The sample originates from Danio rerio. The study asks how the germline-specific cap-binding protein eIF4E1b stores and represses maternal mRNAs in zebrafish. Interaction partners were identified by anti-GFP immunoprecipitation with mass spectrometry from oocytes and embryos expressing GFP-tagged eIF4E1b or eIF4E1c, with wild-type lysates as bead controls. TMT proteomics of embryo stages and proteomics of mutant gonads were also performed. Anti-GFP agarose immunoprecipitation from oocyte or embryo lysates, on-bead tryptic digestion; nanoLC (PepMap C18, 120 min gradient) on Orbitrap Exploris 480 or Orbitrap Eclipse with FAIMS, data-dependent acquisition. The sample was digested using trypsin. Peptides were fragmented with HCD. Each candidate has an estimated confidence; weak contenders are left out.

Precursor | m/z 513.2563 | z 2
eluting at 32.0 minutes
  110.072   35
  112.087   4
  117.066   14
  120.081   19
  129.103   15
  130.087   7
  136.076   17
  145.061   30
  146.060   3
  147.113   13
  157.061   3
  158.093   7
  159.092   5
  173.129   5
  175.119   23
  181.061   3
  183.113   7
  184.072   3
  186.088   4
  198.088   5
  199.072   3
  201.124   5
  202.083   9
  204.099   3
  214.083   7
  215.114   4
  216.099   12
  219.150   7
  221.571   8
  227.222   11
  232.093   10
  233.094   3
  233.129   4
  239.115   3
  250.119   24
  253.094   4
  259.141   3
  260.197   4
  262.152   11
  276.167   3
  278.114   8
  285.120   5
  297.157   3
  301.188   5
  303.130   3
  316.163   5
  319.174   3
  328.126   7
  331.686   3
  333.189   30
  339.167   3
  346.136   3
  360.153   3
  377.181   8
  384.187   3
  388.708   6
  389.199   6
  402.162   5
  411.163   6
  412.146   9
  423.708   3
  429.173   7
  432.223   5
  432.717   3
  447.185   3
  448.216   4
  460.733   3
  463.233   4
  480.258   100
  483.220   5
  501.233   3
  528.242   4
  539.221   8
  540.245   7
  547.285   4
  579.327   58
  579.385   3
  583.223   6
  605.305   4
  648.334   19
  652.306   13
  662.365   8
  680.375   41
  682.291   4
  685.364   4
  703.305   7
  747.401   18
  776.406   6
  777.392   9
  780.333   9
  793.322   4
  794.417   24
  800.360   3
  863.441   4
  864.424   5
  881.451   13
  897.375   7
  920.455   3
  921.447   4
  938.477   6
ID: SGSNTVFGTR
Est. probability: 99%
Lower-ranked matches: -
Mods: none
Calculated mass: 1024.4938 Da
Cleavages seen: 9 of 9
Species: Danio rerio
Measured neutral mass: 1024.498 Da
Order not fixed by the main ion series: none
Marked peaks: [(480.258, "y4"), (579.327, "y5"), (680.375, "y6"), (145.061, "b2"), (333.189, "y3"), (794.417, "y7"), (175.119, "y1"), (120.081, "imm F"), (117.066, "a2"), (881.451, "y8"), (216.099, "int NT"), (232.093, "b3"), (777.392, "y7-NH3"), (202.083, "int SN"), (662.365, "y6-H2O"), (429.173, "b5-H2O"), (214.083, "b3-H2O"), (328.126, "b4-H2O"), (158.093, "y1-NH3"), (183.113, "int TV-H2O"), (938.477, "y9"), (388.708, "y7-H2O 2+"), (389.199, "y7-NH3 2+"), (776.406, "y7-H2O"), (316.163, "y3-NH3"), (173.129, "int TV-CO"), (285.120, "int SNT-H2O"), (864.424, "y8-NH3"), (198.088, "int NT-H2O"), (432.223, "y8-H2O 2+"), (201.124, "int TV"), (921.447, "y9-NH3"), (528.242, "b6-H2O"), (463.233, "y4-NH3"), (863.441, "y8-H2O"), (112.087, "imm R-NH3"), (346.136, "b4"), (204.099, "a3"), (460.733, "y9-H2O 2+"), (259.141, "y2-NH3"), (303.130, "int SNT"), (360.153, "int GSNT"), (447.185, "b5"), (276.167, "y2"), (184.072, "int SN-H2O"), (432.717, "y8-NH3 2+"), (331.686, "y6-H2O 2+"), (920.455, "y9-H2O")]